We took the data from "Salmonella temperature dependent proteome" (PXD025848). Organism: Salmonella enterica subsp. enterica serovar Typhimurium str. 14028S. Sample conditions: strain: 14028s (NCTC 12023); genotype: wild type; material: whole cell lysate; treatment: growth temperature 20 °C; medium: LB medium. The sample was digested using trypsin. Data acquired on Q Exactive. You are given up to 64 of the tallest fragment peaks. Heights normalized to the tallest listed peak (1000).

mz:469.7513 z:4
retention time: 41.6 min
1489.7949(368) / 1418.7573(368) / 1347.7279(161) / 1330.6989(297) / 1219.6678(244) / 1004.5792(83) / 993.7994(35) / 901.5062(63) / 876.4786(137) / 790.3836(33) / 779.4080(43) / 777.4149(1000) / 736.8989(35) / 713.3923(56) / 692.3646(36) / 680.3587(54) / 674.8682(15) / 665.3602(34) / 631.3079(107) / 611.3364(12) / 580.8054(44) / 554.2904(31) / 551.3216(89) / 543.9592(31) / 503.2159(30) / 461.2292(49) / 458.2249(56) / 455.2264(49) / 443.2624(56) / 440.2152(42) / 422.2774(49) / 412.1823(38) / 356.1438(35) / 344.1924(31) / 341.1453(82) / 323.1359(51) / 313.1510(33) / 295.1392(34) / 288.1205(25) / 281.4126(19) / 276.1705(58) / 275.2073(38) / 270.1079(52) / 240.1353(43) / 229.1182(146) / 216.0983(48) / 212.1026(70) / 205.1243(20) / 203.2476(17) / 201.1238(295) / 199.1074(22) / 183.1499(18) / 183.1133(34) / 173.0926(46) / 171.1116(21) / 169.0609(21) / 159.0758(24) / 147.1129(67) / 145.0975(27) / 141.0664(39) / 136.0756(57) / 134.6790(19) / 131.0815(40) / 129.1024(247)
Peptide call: VEGTAAQSQKVPEEFKK
Confidence in the match: 0.99
Mods: none | Calculated mass: 1874.9738 Da | Backbone bonds with an ion: 13 of 16 | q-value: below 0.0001 | Observed mass: 1874.976 Da | Order not fixed by the main ion series: V1-E2, G3-T4, S8-Q9
Peak annotations:
1489.7949(368) [y13] / 1418.7573(368) [y12] / 1347.7279(161) [y11] / 1330.6989(297) [y11-NH3] / 1219.6678(244) [y10] / 1004.5792(83) [y8] / 993.7994(35) [?] / 901.5062(63) [?] / 876.4786(137) [y7] / 790.3836(33) [?] / 779.4080(43) [?] / 777.4149(1000) [y6] / 736.8989(35) [y13-NH3 2+] / 713.3923(56) [?] / 692.3646(36) [?] / 680.3587(54) [y5] / 674.8682(15) [?] / 665.3602(34) [y11-H2O 2+] / 631.3079(107) [int. PEEFK] / 611.3364(12) [?] / 580.8054(44) [?] / 554.2904(31) [?] / 551.3216(89) [y4] / 543.9592(31) [?] / 503.2159(30) [int. PEEF] / 461.2292(49) [?] / 458.2249(56) [b5] / 455.2264(49) [?] / 443.2624(56) [int. SQKV] / 440.2152(42) [b5-H2O] / 422.2774(49) [y3] / 412.1823(38) [?] / 356.1438(35) [int. PEE] / 344.1924(31) [int. SQK] / 341.1453(82) [?] / 323.1359(51) [?] / 313.1510(33) [?] / 295.1392(34) [?] / 288.1205(25) [int. EGT] / 281.4126(19) [?] / 276.1705(58) [int. FK] / 275.2073(38) [y2] / 270.1079(52) [int. EGT-H2O] / 240.1353(43) [?] / 229.1182(146) [b2] / 216.0983(48) [int. QS] / 212.1026(70) [?] / 205.1243(20) [?] / 203.2476(17) [?] / 201.1238(295) [a2] / 199.1074(22) [?] / 183.1499(18) [?] / 183.1133(34) [?] / 173.0926(46) [int. TA] / 171.1116(21) [?] / 169.0609(21) [?] / 159.0758(24) [int. GT] / 147.1129(67) [y1] / 145.0975(27) [int. TA-CO] / 141.0664(39) [int. GT-H2O] / 136.0756(57) [?] / 134.6790(19) [?] / 131.0815(40) [int. GT-CO] / 129.1024(247) [y1-H2O]